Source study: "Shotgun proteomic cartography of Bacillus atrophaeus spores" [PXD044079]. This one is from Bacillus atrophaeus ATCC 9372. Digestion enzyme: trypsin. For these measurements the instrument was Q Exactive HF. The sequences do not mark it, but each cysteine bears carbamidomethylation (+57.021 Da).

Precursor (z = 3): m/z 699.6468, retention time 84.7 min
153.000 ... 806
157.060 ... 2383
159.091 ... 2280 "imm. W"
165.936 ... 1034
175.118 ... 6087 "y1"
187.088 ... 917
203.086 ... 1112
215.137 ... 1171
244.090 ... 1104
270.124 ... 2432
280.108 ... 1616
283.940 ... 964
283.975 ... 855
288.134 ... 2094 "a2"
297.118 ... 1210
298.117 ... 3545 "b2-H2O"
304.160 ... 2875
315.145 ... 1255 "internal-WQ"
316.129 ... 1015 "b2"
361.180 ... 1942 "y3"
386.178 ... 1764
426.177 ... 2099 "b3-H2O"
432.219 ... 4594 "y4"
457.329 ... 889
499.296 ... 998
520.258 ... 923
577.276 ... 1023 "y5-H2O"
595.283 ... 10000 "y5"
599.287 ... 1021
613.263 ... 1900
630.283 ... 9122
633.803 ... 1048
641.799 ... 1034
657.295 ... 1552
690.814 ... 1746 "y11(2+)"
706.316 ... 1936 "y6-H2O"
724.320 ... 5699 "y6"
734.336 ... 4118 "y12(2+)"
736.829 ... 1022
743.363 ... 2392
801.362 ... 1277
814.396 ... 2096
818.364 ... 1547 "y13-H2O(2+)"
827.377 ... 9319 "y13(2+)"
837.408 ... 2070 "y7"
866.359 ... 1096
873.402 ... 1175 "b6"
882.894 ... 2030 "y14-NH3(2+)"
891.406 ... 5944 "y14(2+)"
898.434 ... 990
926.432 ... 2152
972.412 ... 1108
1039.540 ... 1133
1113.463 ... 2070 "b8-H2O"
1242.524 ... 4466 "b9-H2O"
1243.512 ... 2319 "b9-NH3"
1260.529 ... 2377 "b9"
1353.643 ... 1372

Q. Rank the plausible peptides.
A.
  EWQWSREEEIEYAADR - 99%